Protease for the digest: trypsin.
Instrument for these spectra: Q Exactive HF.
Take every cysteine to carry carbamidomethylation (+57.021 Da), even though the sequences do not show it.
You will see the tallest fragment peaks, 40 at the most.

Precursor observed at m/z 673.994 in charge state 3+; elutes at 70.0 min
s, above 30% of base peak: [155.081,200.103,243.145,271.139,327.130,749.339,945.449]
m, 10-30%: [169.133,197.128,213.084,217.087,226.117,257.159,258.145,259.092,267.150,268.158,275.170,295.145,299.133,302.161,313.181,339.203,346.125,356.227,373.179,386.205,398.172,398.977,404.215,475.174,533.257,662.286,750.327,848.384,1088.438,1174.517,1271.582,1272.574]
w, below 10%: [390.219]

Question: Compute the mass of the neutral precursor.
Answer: Multiplying (m/z − 1.00728) by 3 gives a neutral mass of 2018.960 Da.

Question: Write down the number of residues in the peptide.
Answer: A total of 19 residues.

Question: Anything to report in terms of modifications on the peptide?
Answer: None.

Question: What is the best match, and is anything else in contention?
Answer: AGAAIFFAPDNPVSEEEQK - high

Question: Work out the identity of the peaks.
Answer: y2 275.170; y3 404.215; y4 533.257; y5 662.286; y6 749.339; y7 848.384; y8 945.449; y10 1174.517; y11 1271.582; b3 200.103; b4 271.139; y2-H2O 257.159; y2-NH3 258.145; y3-H2O 386.205; a4 243.145; int(PV-CO) 169.133; int(PV) 197.128; int(PD) 213.084; int(EE) 259.092; int(FF-CO) 267.150; int(FF) 295.145; int(PDN) 327.130; int(SEE) 346.125; y11 iso1 1272.574

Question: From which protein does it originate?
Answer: endopeptidase La (SP_1967, A0A0H2URQ4), residues 285 to 303.

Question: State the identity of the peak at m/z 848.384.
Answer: m/z 848.384, ion y7, the last 7 residues (VSEEEQK), charge 1+.

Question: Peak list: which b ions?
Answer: b3 and b4.

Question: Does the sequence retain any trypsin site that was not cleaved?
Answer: It has none.